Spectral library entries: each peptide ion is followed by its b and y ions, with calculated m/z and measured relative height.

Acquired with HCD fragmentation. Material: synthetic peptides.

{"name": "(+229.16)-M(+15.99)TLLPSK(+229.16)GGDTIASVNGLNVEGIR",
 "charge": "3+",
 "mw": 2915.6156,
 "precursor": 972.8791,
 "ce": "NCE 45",
 "productMz": [175.12, 288.20, 345.22, 377.21, 474.27, 478.25, 573.34, 591.34, 687.38, 704.42, 737.92, 779.42, 788.44, 800.46, 857.48, 971.53, 1058.58, 1059.09, 1070.60, 1107.11, 1157.63, 1228.66, 1341.75, 1442.80, 1671.87],
 "intensity": [93, 7, 100, 18, 17, 20, 17, 14, 13, 11, 5, 4, 4, 14, 55, 17, 5, 4, 14, 7, 18, 22, 12, 29, 11],
 "annotation": ["y1", "y2", "y3", "b1", "y4", "b2", "y5", "b3", "y6", "b4", "b10 2+", "y15 2+", "b11 2+", "y7", "y8", "y9", "y19 2+", "b17 2+", "y10", "y20 2+", "y11", "y12", "y13", "y14", "y17"]}

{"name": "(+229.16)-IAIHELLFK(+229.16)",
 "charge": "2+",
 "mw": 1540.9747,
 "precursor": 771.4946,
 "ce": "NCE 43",
 "productMz": [343.25, 376.28, 397.24, 414.29, 523.34, 527.38, 636.43, 664.43, 749.51, 793.48, 878.55, 906.56, 1015.61],
 "intensity": [68, 76, 10, 100, 37, 50, 29, 19, 20, 33, 25, 20, 11],
 "annotation": ["b1", "y1", "b5 2+", "b2", "y2", "b3", "y3", "b4", "y4", "b5", "y5", "b6", "y6"]}

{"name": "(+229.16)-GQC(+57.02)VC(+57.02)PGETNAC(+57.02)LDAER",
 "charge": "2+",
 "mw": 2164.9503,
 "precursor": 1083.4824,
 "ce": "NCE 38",
 "productMz": [175.12, 287.19, 304.16, 375.20, 415.25, 490.23, 575.28, 603.31, 674.35, 763.34, 834.38, 948.42, 988.45, 1049.47, 1117.50, 1178.51, 1218.54, 1235.53, 1332.59, 1403.62, 1492.62, 1563.66, 1591.68, 1751.71],
 "intensity": [45, 20, 4, 100, 31, 9, 57, 5, 42, 7, 72, 8, 5, 16, 13, 3, 4, 6, 38, 2, 13, 2, 3, 2],
 "annotation": ["y1", "b1", "y2", "y3", "b2", "y4", "b3", "y5", "b4", "y6", "b5", "y8", "b7", "y9", "b8", "y10", "b9", "y11", "y12", "b11", "y13", "b12", "y14", "y15"]}

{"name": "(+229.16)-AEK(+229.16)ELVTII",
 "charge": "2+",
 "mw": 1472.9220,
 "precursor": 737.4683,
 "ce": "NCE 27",
 "productMz": [245.19, 301.21, 346.23, 430.25, 458.78, 515.32, 564.86, 615.38, 671.92, 1044.69, 1128.70],
 "intensity": [2, 1, 1, 2, 5, 9, 37, 56, 100, 2, 3],
 "annotation": ["y2", "b1", "y3", "b2", "b4 2+", "b5 2+", "b6 2+", "b7 2+", "b8 2+", "y7", "b6"]}

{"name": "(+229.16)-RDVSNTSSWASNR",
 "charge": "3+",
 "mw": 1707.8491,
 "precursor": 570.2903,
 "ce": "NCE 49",
 "productMz": [175.12, 193.64, 251.15, 289.16, 300.69, 344.20, 376.19, 386.27, 401.22, 447.23, 451.75, 495.26, 501.30, 538.78, 555.25, 600.37, 633.31, 687.40, 720.34, 801.44, 807.37, 902.49, 908.42, 989.52, 1022.47, 1076.55, 1109.50],
 "intensity": [88, 42, 100, 15, 4, 7, 30, 17, 25, 66, 7, 5, 22, 2, 2, 5, 21, 10, 17, 15, 10, 2, 3, 1, 1, 2, 1],
 "annotation": ["y1", "b1 2+", "b2 2+", "y2", "b3 2+", "b4 2+", "y3", "b1", "b5 2+", "y4", "b6 2+", "b7 2+", "b2", "b8 2+", "y10 2+", "b3", "y5", "b4", "y6", "b5", "y7", "b6", "y8", "b7", "y9", "b8", "y10"]}

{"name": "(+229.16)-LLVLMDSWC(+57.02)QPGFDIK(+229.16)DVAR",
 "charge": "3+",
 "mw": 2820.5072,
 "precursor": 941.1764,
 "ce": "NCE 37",
 "productMz": [175.12, 246.16, 343.25, 345.22, 409.26, 456.34, 460.25, 465.80, 523.31, 555.41, 596.85, 625.36, 668.49, 673.89, 737.91, 799.53, 817.51, 817.93, 910.97, 914.56, 930.59, 954.49, 1001.59, 1012.00, 1045.62, 1077.52, 1134.06, 1183.60, 1187.67, 1192.69, 1240.14, 1249.71, 1324.21, 1346.76, 1474.82, 1634.85],
 "intensity": [44, 12, 81, 83, 4, 89, 13, 58, 4, 100, 3, 2, 80, 67, 4, 23, 6, 11, 5, 60, 26, 15, 39, 3, 5, 5, 6, 4, 6, 5, 4, 11, 2, 48, 2, 3],
 "annotation": ["y1", "y2", "b1", "y3", "y5 2+", "b2", "y4", "y6 2+", "y7 2+", "b3", "y8 2+", "y9 2+", "b4", "y10 2+", "y11 2+", "b5", "y5", "y12 2+", "y13 2+", "b6", "y6", "y14 2+", "b7", "y15 2+", "y7", "y16 2+", "y17 2+", "y18 2+", "b8", "y8", "y19 2+", "y9", "b19 2+", "y10", "y11", "y12"]}

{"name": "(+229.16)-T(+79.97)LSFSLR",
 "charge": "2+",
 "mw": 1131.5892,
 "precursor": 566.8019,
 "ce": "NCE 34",
 "productMz": [175.12, 288.20, 375.24, 411.18, 522.30, 524.27, 609.34, 611.30, 722.42, 758.37, 845.40, 958.48],
 "intensity": [100, 10, 18, 40, 24, 5, 41, 6, 55, 5, 7, 4],
 "annotation": ["y1", "y2", "y3", "b1", "y4", "b2", "y5", "b3", "y6", "b4", "b5", "b6"]}